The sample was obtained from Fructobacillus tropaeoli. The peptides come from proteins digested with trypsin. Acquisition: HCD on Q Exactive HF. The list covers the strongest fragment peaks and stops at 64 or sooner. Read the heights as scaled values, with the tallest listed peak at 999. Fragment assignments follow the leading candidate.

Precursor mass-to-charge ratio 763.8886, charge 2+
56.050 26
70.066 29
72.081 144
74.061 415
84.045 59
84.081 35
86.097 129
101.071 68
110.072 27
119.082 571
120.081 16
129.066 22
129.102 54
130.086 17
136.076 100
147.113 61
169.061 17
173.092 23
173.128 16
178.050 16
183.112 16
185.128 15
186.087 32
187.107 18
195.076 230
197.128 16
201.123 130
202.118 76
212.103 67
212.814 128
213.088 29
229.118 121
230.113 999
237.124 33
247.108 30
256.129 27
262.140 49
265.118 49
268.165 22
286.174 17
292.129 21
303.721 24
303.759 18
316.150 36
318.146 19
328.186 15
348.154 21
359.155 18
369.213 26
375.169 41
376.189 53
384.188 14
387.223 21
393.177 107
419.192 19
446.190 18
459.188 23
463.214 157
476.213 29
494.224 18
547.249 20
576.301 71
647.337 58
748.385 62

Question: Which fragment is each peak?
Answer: a1 74.06, imm(Q-NH3) 84.05, imm(K-NH3) 84.08, imm(L/I) 86.10, imm(Q) 101.07, y1-H2O 129.10, y1-NH3 130.09, imm(Y) 136.08, y1 147.11, internal TA 173.09, internal LS-CO 173.13, internal LS-H2O 183.11, internal AL 185.13, internal LS 201.12, a2 202.12, b2-H2O 212.10, b2-NH3 213.09, b2 230.11, internal YT-CO 237.12, internal YT-H2O 247.11, y2 262.14, internal YT 265.12, internal ATL-H2O 268.17, internal ATL 286.17, internal QY 292.13, y3-NH3 359.16, b3-H2O 375.17, internal TATL 387.22, b3 393.18, y4-NH3 446.19, y4 463.21, b4-H2O 476.21, b4 494.22, b5-H2O 547.25, y5 576.30, y6 647.34, y7 748.39

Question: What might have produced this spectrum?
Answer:
1. TQYTATLTALSNDK (0.99)

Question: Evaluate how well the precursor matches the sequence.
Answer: The calculated value is m/z 763.8885, and the resulting error is +0.2 ppm.

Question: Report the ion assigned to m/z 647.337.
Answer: Identity of m/z 647.337: y6 - the last 6 residues (ALSNDK), charge 1+.